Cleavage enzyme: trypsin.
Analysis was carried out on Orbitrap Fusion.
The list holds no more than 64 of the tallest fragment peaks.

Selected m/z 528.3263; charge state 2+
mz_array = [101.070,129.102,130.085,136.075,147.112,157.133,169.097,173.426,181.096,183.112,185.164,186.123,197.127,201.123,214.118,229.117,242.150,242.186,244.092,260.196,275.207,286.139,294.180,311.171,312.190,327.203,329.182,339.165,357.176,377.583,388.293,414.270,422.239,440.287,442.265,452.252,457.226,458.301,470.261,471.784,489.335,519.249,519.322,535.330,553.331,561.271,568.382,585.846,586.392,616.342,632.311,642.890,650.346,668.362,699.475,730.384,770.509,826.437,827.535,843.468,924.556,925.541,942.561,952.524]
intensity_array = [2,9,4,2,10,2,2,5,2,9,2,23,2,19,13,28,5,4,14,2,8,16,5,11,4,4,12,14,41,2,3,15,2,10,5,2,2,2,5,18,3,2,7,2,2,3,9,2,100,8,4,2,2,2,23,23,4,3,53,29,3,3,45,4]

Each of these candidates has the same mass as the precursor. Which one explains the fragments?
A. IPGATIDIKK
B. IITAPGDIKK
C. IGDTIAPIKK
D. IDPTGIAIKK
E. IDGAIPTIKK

E; IDGAIPTIKK.

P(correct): 0.99
Identified fragments: {"147.11": "y1", "275.21": "y2", "388.29": "y3", "489.34": "y4", "586.39": "y5", "699.48": "y6", "770.51": "y7", "827.54": "y8", "414.27": "y8++", "942.56": "y9", "471.78": "y9++", "229.12": "b2", "286.14": "b3", "357.18": "b4", "470.26": "b5", "668.36": "b7", "129.10": "y1-H2O", "130.09": "y1-NH3", "568.38": "y5-H2O", "924.56": "y9-H2O", "925.54": "y9-NH3", "339.17": "b4-H2O", "452.25": "b5-H2O", "650.35": "b7-H2O", "201.12": "a2", "329.18": "a4", "442.27": "a5", "519.32": "precursor-H2O++", "242.15": "GAI internal", "242.19": "IK internal", "244.09": "DGA internal", "294.18": "IPT-H2O internal", "312.19": "IPT internal", "440.29": "PTIK internal"}
Probable second peptide in the scan: NVINGGVVER [z=2] - b2 214.12, b3 327.20, y6 616.34, y7 730.38, y8 843.47